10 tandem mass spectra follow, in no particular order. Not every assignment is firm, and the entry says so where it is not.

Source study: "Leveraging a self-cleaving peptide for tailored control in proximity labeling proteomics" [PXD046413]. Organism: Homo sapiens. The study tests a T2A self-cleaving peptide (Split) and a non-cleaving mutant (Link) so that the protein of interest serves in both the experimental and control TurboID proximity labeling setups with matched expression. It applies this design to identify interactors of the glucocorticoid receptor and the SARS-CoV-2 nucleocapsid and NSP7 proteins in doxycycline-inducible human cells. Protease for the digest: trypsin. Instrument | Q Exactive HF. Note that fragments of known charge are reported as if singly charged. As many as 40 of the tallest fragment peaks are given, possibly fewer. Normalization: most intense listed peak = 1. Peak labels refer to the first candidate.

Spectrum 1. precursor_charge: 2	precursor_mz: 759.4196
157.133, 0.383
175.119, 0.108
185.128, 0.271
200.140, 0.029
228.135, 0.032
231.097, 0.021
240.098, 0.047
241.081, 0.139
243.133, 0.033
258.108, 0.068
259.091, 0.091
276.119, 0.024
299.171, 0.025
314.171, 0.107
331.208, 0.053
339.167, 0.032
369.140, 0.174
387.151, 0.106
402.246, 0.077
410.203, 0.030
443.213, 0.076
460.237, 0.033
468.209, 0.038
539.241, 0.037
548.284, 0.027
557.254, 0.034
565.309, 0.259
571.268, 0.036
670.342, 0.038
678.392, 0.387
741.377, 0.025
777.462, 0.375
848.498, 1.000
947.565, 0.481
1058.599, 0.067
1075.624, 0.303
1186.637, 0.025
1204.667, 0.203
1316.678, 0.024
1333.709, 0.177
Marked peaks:
m/z 175.12: y1 +R
m/z 1075.62: y9
m/z 1204.67: y10 +E
m/z 243.13: b2 +IE
m/z 314.17: b3 +A
m/z 443.21: b4 +E
m/z 1058.60: y9-NH3
Candidate sequences:
  IEAEVNAFKELVR 0.40
  IEEAVNAFKELVR 0.35
Two adjacent residues could be the other way round.
Neutral mass: 1516.825 Da

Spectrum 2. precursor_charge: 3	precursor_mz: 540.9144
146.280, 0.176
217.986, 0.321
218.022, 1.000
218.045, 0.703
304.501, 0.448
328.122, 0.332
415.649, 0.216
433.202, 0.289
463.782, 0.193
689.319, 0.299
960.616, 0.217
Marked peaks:
m/z 433.20: y3 +EER
m/z 689.32: y5 +QQ
Candidate sequences:
  AALM(ox)ESQGQQQEER 0.60
Neutral mass: 1619.721 Da

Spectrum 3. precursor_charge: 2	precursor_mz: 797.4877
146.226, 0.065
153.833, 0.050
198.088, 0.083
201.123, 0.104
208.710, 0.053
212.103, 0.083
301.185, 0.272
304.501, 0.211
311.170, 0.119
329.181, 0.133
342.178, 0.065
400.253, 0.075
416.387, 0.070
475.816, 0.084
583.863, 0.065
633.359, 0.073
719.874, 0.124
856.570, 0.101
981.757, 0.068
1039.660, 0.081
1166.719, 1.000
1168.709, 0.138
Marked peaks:
m/z 856.57: y8
m/z 1166.72: y11 +PNV
m/z 583.86: y11^2
m/z 329.18: b4
m/z 198.09: b3-H2O
m/z 311.17: b4-H2O
m/z 301.19: a4
m/z 201.12: internal-TV
m/z 212.10: internal-PN
Candidate sequences:
  ASGLVPNVVVLVATVR 0.60
Neutral mass: 1592.961 Da

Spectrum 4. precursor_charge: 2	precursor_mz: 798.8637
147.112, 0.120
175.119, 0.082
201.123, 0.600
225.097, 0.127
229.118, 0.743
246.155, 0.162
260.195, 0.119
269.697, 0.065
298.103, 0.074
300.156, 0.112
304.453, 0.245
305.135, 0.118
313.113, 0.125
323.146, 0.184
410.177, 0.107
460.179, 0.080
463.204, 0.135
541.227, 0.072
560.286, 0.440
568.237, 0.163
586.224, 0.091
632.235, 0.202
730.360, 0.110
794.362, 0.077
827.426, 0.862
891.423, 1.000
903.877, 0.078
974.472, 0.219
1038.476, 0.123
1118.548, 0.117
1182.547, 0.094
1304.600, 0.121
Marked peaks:
m/z 147.11: y1 +K
m/z 260.20: y2 +L
m/z 794.36: y7
m/z 891.42: y8 +P
m/z 1038.48: y9 +F
m/z 1182.55: y11 +GS
m/z 229.12: b2 +VE
m/z 300.16: b3 +A
m/z 827.43: y8-CH4SO
m/z 1118.55: y11-CH4SO
m/z 1304.60: y13-CH4SO
m/z 541.23: b6-H2O
m/z 201.12: a2
m/z 632.24: internal-PSM(ox)QGD
Candidate sequences:
  VEADGSFPSM(ox)QGDLK 0.99
Neutral mass: 1595.713 Da

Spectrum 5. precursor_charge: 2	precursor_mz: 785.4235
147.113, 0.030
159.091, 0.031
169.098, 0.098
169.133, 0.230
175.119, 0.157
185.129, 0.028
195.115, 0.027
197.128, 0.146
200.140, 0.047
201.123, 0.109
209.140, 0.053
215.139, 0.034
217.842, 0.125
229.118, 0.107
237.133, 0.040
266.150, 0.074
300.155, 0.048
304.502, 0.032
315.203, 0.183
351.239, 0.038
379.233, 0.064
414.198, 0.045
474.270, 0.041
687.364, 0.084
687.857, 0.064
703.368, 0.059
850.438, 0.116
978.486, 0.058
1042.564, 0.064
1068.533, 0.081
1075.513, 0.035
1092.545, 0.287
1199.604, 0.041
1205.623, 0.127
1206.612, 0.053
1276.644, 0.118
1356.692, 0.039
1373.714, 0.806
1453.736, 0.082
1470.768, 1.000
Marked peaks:
m/z 175.12: y1 +R
m/z 474.27: y4 +ALD
m/z 703.37: y6 +TQ
m/z 850.44: y7 +F
m/z 978.49: y8 +Q
m/z 1092.55: y9 +N
m/z 1205.62: y10 +I
m/z 1276.64: y11 +A
m/z 1373.71: y12 +P
m/z 687.36: y12^2
m/z 1470.77: y13 +P
m/z 197.13: b2 +VP
m/z 1075.51: y9-NH3
m/z 1356.69: y12-NH3
m/z 1453.74: y13-NH3
m/z 169.13: a2
m/z 169.10: internal-PA
m/z 185.13: internal-AI
m/z 195.12: internal-PP
m/z 201.12: internal-LD-CO
m/z 229.12: internal-LD
m/z 266.15: internal-PPA
m/z 300.16: internal-ALD
m/z 379.23: internal-PPAI
Candidate sequences:
  VPPAINQFTQALDR 0.99
Neutral mass: 1568.832 Da

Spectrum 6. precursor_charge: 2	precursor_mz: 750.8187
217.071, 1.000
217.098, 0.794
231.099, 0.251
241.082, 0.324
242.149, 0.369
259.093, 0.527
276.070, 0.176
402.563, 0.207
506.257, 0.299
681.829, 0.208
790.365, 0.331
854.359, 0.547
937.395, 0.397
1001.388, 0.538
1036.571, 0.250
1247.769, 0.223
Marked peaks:
m/z 506.26: y5
m/z 854.36: y8 +SNM(ox)
m/z 1001.39: y9 +M(ox)
m/z 259.09: b2 +EE
m/z 790.37: y8-CH4SO
m/z 241.08: b2-H2O
m/z 231.10: a2
Candidate sequences:
  EEIQM(ox)SNM(ox)GSNTK 0.90
Neutral mass: 1499.623 Da

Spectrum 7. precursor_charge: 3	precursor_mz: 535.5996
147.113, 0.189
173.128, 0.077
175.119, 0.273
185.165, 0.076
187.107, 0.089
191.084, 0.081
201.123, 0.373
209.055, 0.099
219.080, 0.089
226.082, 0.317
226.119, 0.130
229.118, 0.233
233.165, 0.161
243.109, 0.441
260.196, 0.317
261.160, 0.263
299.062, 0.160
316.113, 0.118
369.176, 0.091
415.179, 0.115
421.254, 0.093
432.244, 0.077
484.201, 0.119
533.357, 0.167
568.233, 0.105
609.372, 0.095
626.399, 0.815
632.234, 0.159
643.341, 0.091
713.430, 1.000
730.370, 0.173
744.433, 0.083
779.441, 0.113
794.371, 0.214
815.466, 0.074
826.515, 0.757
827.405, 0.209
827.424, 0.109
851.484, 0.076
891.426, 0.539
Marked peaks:
m/z 147.11: y1 +K
m/z 260.20: y2 +L
m/z 432.24: y4 +GD
m/z 794.37: y7 +SM(ox)Q
m/z 891.43: y8 +P
m/z 229.12: b2 +VE
m/z 415.18: b4 +AD
m/z 643.34: y6-CH4SO
m/z 730.37: y7-CH4SO
m/z 827.42: y8-CH4SO
m/z 201.12: a2
m/z 316.11: internal-EAD
m/z 632.23: internal-PSM(ox)QGD
Candidate sequences:
  VEADVSLPSM(ox)QGDLK 0.99
Neutral mass: 1603.777 Da

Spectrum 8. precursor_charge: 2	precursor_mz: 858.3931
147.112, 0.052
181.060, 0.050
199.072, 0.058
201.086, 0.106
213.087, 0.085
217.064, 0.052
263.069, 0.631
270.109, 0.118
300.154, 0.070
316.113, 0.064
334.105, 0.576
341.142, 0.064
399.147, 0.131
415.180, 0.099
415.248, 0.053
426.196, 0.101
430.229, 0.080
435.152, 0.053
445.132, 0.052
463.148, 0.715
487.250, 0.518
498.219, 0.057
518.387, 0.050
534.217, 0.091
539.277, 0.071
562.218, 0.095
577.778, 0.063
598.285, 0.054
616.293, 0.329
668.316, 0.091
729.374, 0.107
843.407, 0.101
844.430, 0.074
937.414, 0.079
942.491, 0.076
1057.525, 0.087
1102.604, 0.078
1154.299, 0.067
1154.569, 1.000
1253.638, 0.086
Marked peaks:
m/z 147.11: y1 +K
m/z 430.23: y4 +PDA
m/z 487.25: y5 +G
m/z 616.29: y6 +E
m/z 729.37: y7 +I
m/z 843.41: y8 +N
m/z 942.49: y9 +V
m/z 1057.53: y10 +D
m/z 1154.57: y11 +P
m/z 577.78: y11^2
m/z 1253.64: y12 +V
m/z 263.07: b2 +M(ox)D
m/z 334.11: b3 +A
m/z 463.15: b4 +E
m/z 562.22: b5 +V
m/z 598.29: y6-H2O
m/z 199.07: b2-CH4SO
m/z 270.11: b3-CH4SO
m/z 399.15: b4-CH4SO
m/z 445.13: b4-H2O
m/z 498.22: b5-CH4SO
m/z 435.15: a4
m/z 201.09: internal-AE
m/z 213.09: internal-PD
m/z 300.15: internal-AEV
m/z 316.11: internal-DAE
m/z 415.18: internal-DAEV
m/z 426.20: internal-PDVN
Candidate sequences:
  M(ox)DAEVPDVNIEGPDAK 0.99
Neutral mass: 1714.772 Da

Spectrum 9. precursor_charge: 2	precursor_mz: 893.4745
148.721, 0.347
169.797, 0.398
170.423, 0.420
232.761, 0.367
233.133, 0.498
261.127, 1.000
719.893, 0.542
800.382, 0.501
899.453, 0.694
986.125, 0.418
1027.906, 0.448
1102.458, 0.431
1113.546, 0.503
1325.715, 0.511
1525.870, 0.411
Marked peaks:
m/z 800.38: y7
m/z 899.45: y8 +V
m/z 1113.55: y10 +VD
m/z 1325.72: y12 +LV
m/z 719.89: y13^2 +L
m/z 261.13: b2 +M(ox)L
m/z 233.13: a2
Candidate sequences:
  M(ox)LSLLVVDVGNPEEVR 0.90
Neutral mass: 1784.934 Da

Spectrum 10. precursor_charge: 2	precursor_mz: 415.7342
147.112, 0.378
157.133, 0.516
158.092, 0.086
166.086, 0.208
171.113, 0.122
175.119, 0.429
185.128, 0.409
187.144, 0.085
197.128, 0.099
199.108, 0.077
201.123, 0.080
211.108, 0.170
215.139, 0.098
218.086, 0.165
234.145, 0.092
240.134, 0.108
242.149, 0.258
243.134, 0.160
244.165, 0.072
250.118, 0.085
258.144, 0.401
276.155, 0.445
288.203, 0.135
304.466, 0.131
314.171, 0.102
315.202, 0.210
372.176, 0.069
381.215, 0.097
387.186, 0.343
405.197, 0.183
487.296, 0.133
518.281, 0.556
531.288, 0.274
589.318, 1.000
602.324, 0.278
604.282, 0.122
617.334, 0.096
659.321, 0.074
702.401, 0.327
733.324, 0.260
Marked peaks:
m/z 147.11: y1 +K
m/z 276.16: y2 +E
m/z 405.20: y3 +E
m/z 518.28: y4 +L
m/z 589.32: y5 +A
m/z 702.40: y6 +L
m/z 242.15: b3 +GAL
m/z 258.14: y2-H2O
m/z 387.19: y3-H2O
m/z 157.13: internal-AL-CO
m/z 185.13: internal-AL
m/z 215.14: internal-LE-CO
m/z 243.13: internal-LE
m/z 314.17: internal-ALE
m/z 372.18: internal-LEE
Candidate sequences:
  GALALEEK 0.98
Neutral mass: 829.454 Da